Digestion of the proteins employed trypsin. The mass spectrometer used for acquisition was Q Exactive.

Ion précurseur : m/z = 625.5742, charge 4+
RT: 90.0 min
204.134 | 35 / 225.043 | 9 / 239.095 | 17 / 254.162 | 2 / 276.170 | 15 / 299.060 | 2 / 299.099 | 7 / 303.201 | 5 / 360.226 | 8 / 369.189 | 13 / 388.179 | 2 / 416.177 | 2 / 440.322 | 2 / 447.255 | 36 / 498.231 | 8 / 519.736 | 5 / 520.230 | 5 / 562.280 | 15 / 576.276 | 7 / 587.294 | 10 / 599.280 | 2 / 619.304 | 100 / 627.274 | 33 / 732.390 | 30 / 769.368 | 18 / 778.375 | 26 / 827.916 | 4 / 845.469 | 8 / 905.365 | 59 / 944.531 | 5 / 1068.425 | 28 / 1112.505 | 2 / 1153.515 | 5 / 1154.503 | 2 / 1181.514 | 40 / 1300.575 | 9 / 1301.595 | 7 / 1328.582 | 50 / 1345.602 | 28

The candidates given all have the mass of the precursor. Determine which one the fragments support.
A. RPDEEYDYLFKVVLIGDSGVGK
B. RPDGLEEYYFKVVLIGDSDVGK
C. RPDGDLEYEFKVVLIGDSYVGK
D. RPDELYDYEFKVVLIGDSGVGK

The answer is RPDEEYDYLFKVVLIGDSGVGK, option A. Matched ions (b and y): 19 for A, 4 for B, 4 for C and 16 for D.

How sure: 99%
Annotation: 204.134 y2+, 254.162 b2+, 276.170 FK internal, 303.201 y3+, 360.226 y4+, 369.189 b3+, 440.322 KVVL internal, 447.255 y5+, 498.231 b4+, 562.280 y6+, 599.280 a5+, 619.304 y7+, 627.274 b5+, 732.390 y8+, 769.368 b12-H2O++, 778.375 b12++, 827.916 b13++, 845.469 y9+, 905.365 b7+, 944.531 y10+, 1068.425 b8+, 1153.515 a9+, 1181.514 b9+, 1328.582 b10+